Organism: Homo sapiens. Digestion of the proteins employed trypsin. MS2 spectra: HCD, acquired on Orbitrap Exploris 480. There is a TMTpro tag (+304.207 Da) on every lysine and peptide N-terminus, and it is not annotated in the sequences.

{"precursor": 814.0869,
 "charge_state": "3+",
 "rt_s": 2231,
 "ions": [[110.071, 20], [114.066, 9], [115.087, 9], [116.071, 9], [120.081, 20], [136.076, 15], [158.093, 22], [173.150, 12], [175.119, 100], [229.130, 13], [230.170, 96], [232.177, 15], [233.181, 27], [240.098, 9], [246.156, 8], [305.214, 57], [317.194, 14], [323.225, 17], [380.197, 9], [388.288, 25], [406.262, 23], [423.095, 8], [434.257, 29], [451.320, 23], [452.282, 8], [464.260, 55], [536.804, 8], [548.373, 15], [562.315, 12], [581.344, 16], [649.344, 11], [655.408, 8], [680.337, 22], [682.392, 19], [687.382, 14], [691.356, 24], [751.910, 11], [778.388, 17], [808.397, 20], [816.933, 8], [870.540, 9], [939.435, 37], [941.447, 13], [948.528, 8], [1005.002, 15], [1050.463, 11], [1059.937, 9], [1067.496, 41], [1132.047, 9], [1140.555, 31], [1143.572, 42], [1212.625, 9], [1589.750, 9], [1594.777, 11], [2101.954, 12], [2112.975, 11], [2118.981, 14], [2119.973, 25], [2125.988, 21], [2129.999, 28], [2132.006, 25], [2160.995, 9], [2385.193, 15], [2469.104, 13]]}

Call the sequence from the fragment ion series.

Neutral mass 2439.239 Da (precursor m/z 814.0869, 3+).

y series (read from the C-terminus; start 19.018, water plus a proton):
y1 175.119: +156.101 = R
y2 246.156: +71.037 = A
y3 317.194: +71.038 = A
y4 464.260: +147.066 = F
y6 680.337: +216.077 = maybe C + L/I, or D + T, or E + S; order not shown
y7 808.397: +128.060 = Q
y8 939.435: +131.038 = M
y9 1067.496: +128.061 = Q
Between the last y ion and the whole peptide (MH+): 1372.75 = residues left unassigned

b ions: N-terminus first, starting mass one proton (1.007):
b1 434.257: +433.250 = E with the terminal +304.21
b2 562.315: +128.058 = Q
b3 691.356: +129.041 = E
b4 778.388: +87.032 = S
b5 941.447: +163.059 = Y

Across the two ladders, b 941.447 to the complement of y 1067.496: 432.31 = K(+304.21)

These steps get as far as EQESYKQMQ(216.077 Da)FAAR, leaving the gaps open.

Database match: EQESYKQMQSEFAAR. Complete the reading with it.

The gap of 216.077 is SE, calculated 216.075.
Its calculated mass is 2439.235 Da, and the precursor gives 2439.239.

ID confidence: 99%
Labelled peaks:
* 175.119 = y1
* 305.214 = intact tag
* 464.260 = y4
* 1067.496 = y9
* 939.435 = y8
* 434.257 = b1
* 691.356 = b3
* 406.262 = a1
* 158.093 = y1-NH3
* 680.337 = y6
* 808.397 = y7
* 120.081 = Imm-F
* 778.388 = b4
* 136.076 = Imm-Y
* 687.382 = b6²⁺
* 317.194 = y3
* 941.447 = b5
* 229.130 = y2-NH3
* 562.315 = b2
* 1050.463 = y9-NH3
* 816.933 = b8²⁺
* 246.156 = y2